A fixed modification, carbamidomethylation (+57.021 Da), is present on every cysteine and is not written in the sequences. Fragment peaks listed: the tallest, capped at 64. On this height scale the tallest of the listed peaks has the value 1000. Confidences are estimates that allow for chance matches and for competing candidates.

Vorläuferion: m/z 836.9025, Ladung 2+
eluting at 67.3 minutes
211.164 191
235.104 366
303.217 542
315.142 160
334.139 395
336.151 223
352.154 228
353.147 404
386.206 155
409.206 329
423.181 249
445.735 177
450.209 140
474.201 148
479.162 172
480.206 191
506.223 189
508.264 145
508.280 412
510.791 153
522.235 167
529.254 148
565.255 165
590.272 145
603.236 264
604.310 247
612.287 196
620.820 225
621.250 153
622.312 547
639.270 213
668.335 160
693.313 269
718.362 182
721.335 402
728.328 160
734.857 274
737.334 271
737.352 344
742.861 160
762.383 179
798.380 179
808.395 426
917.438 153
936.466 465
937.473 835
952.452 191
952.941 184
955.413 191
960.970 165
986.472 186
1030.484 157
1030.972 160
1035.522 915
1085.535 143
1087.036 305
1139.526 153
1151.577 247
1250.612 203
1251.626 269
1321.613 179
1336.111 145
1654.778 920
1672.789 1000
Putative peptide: STYATNVQWNVFDK (prob. 0.99)
Molecular formula: C76H109N19O24
Share of listed intensity explained: 37%
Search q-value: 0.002
Specificity: one end was not made by the enzyme
Stretches of unproven order: S1-T2, T5-N6, F12-K14
Explained peaks:
211.164 191 unknown
235.104 366 unknown
303.217 542 unknown
315.142 160 unknown
334.139 395 b3-H2O
336.151 223 unknown
352.154 228 b3
353.147 404 unknown
386.206 155 unknown
409.206 329 y3
423.181 249 b4
445.735 177 unknown
450.209 140 unknown
474.201 148 unknown
479.162 172 unknown
480.206 191 unknown
506.223 189 b5-H2O
508.264 145 unknown
508.280 412 y4
510.791 153 unknown
522.235 167 unknown
529.254 148 unknown
565.255 165 unknown
590.272 145 unknown
603.236 264 unknown
604.310 247 y5-H2O
612.287 196 unknown
620.820 225 unknown
621.250 153 b6-NH3
622.312 547 y5
639.270 213 unknown
668.335 160 unknown
693.313 269 unknown
718.362 182 unknown
721.335 402 unknown
728.328 160 unknown
734.857 274 unknown
737.334 271 unknown
737.352 344 b7
742.861 160 y12 2+
762.383 179 unknown
798.380 179 unknown
808.395 426 y6
917.438 153 unknown
936.466 465 y7
937.473 835 unknown
952.452 191 unknown
952.941 184 unknown
955.413 191 unknown
960.970 165 unknown
986.472 186 unknown
1030.484 157 unknown
1030.972 160 unknown
1035.522 915 y8
1085.535 143 unknown
1087.036 305 unknown
1139.526 153 unknown
1151.577 247 unknown
1250.612 203 y10
1251.626 269 y10 isotope
1321.613 179 unknown
1336.111 145 unknown
1654.778 920 unknown
1672.789 1000 prec

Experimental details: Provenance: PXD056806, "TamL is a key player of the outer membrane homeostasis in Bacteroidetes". The sample was obtained from Flavobacterium johnsoniae. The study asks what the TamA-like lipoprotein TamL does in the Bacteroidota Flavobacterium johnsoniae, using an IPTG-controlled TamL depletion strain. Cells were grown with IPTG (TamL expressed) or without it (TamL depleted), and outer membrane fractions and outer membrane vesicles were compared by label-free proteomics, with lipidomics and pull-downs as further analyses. Experimental condition: medium: CYE medium. Proteolytic enzyme: trypsin. Analysis was carried out on timsTOF Pro.